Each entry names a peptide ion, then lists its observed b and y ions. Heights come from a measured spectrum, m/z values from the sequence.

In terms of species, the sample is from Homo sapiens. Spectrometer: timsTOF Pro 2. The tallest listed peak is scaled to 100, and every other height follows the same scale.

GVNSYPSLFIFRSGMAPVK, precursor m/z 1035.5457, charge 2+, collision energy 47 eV
{1452.803, 32} y13,
{1252.687, 34} y11,
{992.535, 6} y9,
{845.466, 32} y8,
{689.365, 49} y7,
{602.333, 40} y6,
{545.312, 60} y5,
{521.235, 78} b5,
{358.172, 54} b4,
{343.234, 100} y3

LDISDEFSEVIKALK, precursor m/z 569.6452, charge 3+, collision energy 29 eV
{1365.726, 27} y12,
{1034.625, 64} y9,
{800.524, 59} y7,
{797.422, 100} y14^2,
{739.909, 90} y13^2,
{683.367, 45} y12^2,
{572.413, 46} y5,
{459.329, 38} y4,
{331.234, 61} y3

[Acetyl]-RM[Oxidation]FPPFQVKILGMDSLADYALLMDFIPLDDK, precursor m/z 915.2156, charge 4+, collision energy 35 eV
{1235.118, 62} y22^2,
{1206.608, 32} y10,
{1093.523, 62} y9,
{1061.524, 73} b8,
{995.518, 99} b17^2,
{962.483, 49} y8,
{962.455, 38} b7,
{903.458, 79} b15^2,
{870.432, 62} y15^2,
{603.807, 100} y10^2

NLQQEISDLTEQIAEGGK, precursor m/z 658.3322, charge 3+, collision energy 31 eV
{1512.754, 10} b13,
{1399.670, 3} b12,
{1360.695, 14} y13,
{1247.611, 13} y12,
{1160.579, 16} y11,
{1142.569, 18} b10,
{1045.552, 13} y10,
{1041.521, 20} b9,
{932.468, 84} y9,
{928.437, 16} b8,
{873.431, 20} y16^2,
{831.421, 100} y8,
{813.410, 22} b7,
{809.402, 21} y15^2,
{745.373, 19} y14^2,
{726.378, 66} b6,
{702.378, 68} y7,
{624.309, 26} y12^2,
{613.294, 72} b5,
{574.320, 100} y6,
{523.280, 18} y10^2,
{484.251, 14} b4,
{466.738, 31} y9^2,
{461.235, 95} y5,
{416.214, 36} y8^2,
{390.198, 26} y4,
{356.193, 36} b3,
{261.156, 21} y3,
{228.134, 23} b2

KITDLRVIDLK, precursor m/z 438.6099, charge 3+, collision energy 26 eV
{1072.636, 34} y9,
{1054.625, 50} b9,
{971.588, 5} y8,
{939.599, 25} b8,
{743.477, 38} y6,
{593.364, 82} y10^2,
{587.376, 33} y5,
{536.822, 78} y9^2,
{527.816, 76} b9^2,
{488.308, 60} y4,
{470.303, 100} b8^2,
{458.261, 78} b4,
{428.784, 77} y7^2,
{413.761, 60} b7^2,
{375.224, 52} y3,
{260.197, 81} y2

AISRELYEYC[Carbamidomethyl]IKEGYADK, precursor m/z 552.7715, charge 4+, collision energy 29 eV
{1083.514, 71} y9,
{962.494, 27} b8,
{923.483, 41} y8,
{833.452, 67} b7,
{810.399, 43} y7,
{769.845, 64} y12^2,
{699.840, 59} b11^2,
{688.314, 69} y11^2,
{682.304, 65} y6,
{670.388, 86} b6,
{623.792, 77} y10^2,
{557.304, 87} b5,
{553.262, 35} y5,
{542.261, 100} y9^2,
{496.240, 59} y4,
{462.245, 71} y8^2,
{405.703, 44} y7^2,
{341.656, 7} y6^2,
{333.177, 50} y3

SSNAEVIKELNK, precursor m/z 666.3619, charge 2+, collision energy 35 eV
{1157.652, 26} y10,
{1071.568, 29} b10,
{1043.609, 48} y9,
{972.572, 77} y8,
{958.484, 58} b9,
{843.530, 40} y7,
{744.461, 73} y6,
{701.346, 6} b7,
{588.262, 37} b6,
{503.282, 34} y4,
{489.194, 83} b5,
{360.151, 84} b4,
{289.114, 100} b3

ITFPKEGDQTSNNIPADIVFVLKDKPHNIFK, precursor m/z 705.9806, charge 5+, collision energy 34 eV
{1545.754, 8} b14,
{1432.670, 23} b13,
{1239.721, 41} y10,
{1204.584, 26} b11,
{1126.637, 15} y9,
{1117.552, 22} b10,
{1016.505, 25} b9,
{991.067, 100} y17^2,
{942.541, 26} y16^2,
{907.022, 45} y15^2,
{888.446, 16} b8,
{883.515, 23} y7,
{849.509, 36} y14^2,
{792.967, 26} y13^2,
{773.419, 14} b7,
{773.381, 30} b14^2,
{755.420, 18} y6,
{743.432, 24} y12^2,
{716.839, 54} b13^2,
{659.817, 42} b12^2,
{620.364, 29} y10^2,
{602.796, 35} b11^2,
{559.280, 24} b10^2,
{508.756, 22} b9^2,
{444.727, 56} b8^2,
{362.207, 41} b3

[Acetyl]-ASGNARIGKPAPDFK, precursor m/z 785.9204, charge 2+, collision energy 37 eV
{1457.786, 56} y14,
{1277.660, 52} b13,
{1128.652, 41} y10,
{1065.580, 57} b11,
{897.490, 24} b9,
{859.467, 53} y8,
{802.446, 49} y7,
{769.395, 14} b8,
{712.374, 35} b7,
{674.351, 63} y6,
{577.298, 37} y5,
{506.261, 100} y4,
{443.188, 88} b5,
{409.208, 75} y3,
{372.151, 41} b4,
{294.181, 55} y2

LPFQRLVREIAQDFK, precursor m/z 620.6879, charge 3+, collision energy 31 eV
{1105.600, 2} y9,
{1006.532, 4} y8,
{873.986, 4} y14^2,
{857.475, 12} b14^2,
{854.525, 2} b7,
{850.430, 3} y7,
{825.460, 3} y13^2,
{783.941, 100} b13^2,
{755.456, 2} b6,
{726.428, 7} b12^2,
{721.388, 10} y6,
{687.896, 3} y11^2,
{662.398, 2} b11^2,
{642.372, 3} b5,
{626.880, 4} b10^2,
{609.846, 5} y10^2,
{608.304, 5} y5,
{570.338, 11} b9^2,
{537.267, 2} y4,
{505.817, 7} b8^2,
{486.271, 3} b4,
{409.208, 4} y3,
{378.232, 2} b6^2,
{294.181, 21} y2